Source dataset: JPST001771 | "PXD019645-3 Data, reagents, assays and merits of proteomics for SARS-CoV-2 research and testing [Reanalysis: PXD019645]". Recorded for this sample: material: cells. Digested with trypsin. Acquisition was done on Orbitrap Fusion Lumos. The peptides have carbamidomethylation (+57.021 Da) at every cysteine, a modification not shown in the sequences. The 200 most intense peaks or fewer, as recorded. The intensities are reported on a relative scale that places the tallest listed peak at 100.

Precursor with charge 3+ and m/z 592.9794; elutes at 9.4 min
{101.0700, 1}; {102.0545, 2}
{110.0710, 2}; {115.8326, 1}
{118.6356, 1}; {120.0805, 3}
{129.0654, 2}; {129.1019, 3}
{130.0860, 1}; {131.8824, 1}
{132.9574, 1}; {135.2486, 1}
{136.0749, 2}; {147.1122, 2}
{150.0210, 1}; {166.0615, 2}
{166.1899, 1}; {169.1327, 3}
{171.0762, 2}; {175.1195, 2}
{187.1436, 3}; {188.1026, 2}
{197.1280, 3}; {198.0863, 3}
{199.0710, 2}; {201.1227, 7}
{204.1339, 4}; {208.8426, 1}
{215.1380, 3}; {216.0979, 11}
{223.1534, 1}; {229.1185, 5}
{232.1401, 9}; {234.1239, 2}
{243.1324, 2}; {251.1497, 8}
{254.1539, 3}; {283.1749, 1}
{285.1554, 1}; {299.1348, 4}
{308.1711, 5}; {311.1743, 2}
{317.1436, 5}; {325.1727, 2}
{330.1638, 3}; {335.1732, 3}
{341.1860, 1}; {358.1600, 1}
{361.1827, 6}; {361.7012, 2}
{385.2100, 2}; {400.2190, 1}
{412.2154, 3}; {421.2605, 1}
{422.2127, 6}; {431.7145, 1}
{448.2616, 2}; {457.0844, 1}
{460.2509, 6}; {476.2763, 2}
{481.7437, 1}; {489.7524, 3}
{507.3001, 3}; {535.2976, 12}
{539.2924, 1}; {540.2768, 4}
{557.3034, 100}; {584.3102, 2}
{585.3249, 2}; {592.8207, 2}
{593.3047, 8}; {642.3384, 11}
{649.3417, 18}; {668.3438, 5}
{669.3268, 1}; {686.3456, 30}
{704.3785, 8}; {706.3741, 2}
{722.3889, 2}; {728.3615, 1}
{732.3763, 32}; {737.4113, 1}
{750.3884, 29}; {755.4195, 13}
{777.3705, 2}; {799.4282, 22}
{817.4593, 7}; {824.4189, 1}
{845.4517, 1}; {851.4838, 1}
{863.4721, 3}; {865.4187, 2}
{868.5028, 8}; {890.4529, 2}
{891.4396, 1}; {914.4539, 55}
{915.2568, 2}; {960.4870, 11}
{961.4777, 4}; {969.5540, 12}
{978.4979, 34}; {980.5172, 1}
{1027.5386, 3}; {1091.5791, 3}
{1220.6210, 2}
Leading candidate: IHGGGINTLDIEPVEGR (very strong)
Modified residues: none; Monoisotopic mass: 1775.9166 Da; Mass error: -0.1 ppm; Precursor neutral mass: 1775.916 Da; Order taken from the database: I1-H2
Peak identities: Imm-E at 102.05, Imm-H at 110.07, int(PV-CO) at 169.13, y_1 at 175.12, int(TL-CO) at 187.14, int(PV) at 197.13, int(LD-CO) at 201.12, int(TL) at 215.14, a_2 at 223.15, int(LD) at 229.12, y_2 at 232.14, int(IE) at 243.13, b_2 at 251.15, int(GIN) at 285.16, b_3 at 308.17, b_7²⁺ at 325.17, int(TLD) at 330.16, int(DIE) at 358.16, y_3 at 361.18, y_7²⁺ at 400.22, b_5 at 422.21, y_4 at 460.25, b_10²⁺ at 489.75, a_6 at 507.30, b_6 at 535.30, y_5-H2O at 539.29, y_5-NH3 at 540.28, y_5 at 557.30, b_7 at 649.34, y_6 at 686.35, a_8 at 722.39, b_8-H2O at 732.38, b_8 at 750.39, y_7 at 799.43, b_9 at 863.47, y_8 at 914.45, b_10-H2O at 960.49, b_10-NH3 at 961.48, b_10 at 978.50, y_9 at 1027.54, b_11 at 1091.58, b_12 at 1220.62
Likely interfering peptide: TNTLLGHLMGK [z=2] - y_1 at 147.11, y_2 at 204.13, b_2 at 216.10, b_3 at 317.14, y_3 at 335.17, y_6 at 642.34, y_7 at 755.42, y_8 at 868.50, y_9 at 969.55